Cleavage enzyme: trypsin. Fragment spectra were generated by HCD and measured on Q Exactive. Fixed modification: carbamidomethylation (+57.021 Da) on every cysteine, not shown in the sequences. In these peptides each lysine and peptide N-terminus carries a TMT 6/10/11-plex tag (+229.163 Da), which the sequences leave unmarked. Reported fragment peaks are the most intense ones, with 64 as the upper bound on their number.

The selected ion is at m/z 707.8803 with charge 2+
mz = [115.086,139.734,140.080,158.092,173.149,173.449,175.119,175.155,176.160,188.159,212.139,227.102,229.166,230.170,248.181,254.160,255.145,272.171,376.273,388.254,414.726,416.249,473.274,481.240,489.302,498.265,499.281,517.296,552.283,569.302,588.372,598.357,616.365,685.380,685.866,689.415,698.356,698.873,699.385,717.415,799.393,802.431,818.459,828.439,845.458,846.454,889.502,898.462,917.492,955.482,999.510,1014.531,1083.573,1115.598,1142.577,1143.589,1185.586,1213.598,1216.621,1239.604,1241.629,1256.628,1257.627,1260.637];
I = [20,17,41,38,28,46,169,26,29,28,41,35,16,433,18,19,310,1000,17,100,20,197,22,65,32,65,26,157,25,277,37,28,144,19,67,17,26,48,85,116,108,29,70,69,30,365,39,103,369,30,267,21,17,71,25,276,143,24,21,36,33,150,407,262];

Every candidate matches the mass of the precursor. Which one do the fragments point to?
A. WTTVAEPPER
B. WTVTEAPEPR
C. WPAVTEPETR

It's B: WTVTEAPEPR. Ion types: b and y; matched: 10 for A, 14 for B and 3 for C.

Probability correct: 99%
Fragment matches: 158.09 [y1-NH3], 175.12 [y1], 227.10 [int. PE], 230.17 [whole tag], 254.16 [y2-H2O], 255.15 [y2-NH3], 272.17 [y2], 388.25 [a1], 416.25 [b1], 481.24 [y4-NH3], 489.30 [a2], 498.27 [y4], 499.28 [b2-H2O], 517.30 [b2], 552.28 [y5-NH3], 569.30 [y5], 588.37 [a3], 598.36 [b3-H2O], 616.37 [b3], 689.42 [a4], 698.87 [prec-H2O²⁺], 717.42 [b4], 799.39 [y7], 818.46 [a5], 828.44 [b5-H2O], 846.45 [b5], 889.50 [a6], 898.46 [y8], 917.49 [b6], 999.51 [y9], 1115.60 [a8], 1143.59 [b8]